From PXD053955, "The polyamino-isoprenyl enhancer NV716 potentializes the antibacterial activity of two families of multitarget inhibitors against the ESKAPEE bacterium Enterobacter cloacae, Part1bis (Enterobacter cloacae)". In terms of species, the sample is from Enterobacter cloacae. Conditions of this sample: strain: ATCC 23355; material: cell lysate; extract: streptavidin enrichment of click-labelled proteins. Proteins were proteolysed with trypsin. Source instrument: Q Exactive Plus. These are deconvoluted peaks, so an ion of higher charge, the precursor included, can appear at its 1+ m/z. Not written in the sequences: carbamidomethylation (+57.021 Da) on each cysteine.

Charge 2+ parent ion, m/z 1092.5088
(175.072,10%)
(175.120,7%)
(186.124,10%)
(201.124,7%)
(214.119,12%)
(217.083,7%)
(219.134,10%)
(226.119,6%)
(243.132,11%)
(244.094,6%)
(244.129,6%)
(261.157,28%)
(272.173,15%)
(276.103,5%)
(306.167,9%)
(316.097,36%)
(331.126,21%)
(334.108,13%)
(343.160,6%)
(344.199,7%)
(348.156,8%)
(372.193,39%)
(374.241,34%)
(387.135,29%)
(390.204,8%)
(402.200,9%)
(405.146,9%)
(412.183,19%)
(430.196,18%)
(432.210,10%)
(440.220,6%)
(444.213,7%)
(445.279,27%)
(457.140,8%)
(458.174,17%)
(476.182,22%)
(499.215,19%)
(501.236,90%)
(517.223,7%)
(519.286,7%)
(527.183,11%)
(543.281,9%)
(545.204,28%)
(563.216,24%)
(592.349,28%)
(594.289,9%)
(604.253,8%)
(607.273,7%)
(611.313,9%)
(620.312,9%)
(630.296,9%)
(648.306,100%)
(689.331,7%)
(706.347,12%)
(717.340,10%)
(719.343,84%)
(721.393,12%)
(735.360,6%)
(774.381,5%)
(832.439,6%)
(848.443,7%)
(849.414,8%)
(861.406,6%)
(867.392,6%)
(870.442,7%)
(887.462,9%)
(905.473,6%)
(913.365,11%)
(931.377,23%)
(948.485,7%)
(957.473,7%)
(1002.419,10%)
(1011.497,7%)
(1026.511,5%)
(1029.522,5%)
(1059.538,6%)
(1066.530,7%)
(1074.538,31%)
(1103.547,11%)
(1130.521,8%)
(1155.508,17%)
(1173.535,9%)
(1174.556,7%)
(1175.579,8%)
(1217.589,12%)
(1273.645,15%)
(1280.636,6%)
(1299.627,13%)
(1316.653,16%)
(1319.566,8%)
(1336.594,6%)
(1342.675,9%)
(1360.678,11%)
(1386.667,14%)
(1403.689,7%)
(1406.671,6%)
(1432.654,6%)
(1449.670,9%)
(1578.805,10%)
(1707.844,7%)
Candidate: EGM[Oxidation]NASPDGVAKYLSENVSSL (0.75) / EGM[Oxidation]ANSPDGVAKYLSENVSSL (0.10)
These differ by one swap of neighbours.
Assigned peaks under the best match: y2-H2O at 201.124, y2 at 219.134, y3 at 306.167, b3-H2O at 316.097, b3 at 334.108, y5 at 519.286, y7-H2O at 717.340, y7 at 735.360, y8 at 848.443, y9 at 1011.497, b12-H2O at 1155.508, b12 at 1173.535, b13-NH3 at 1319.566, b13 at 1336.594, b14-NH3 at 1432.654, b14 at 1449.670, y15 at 1578.805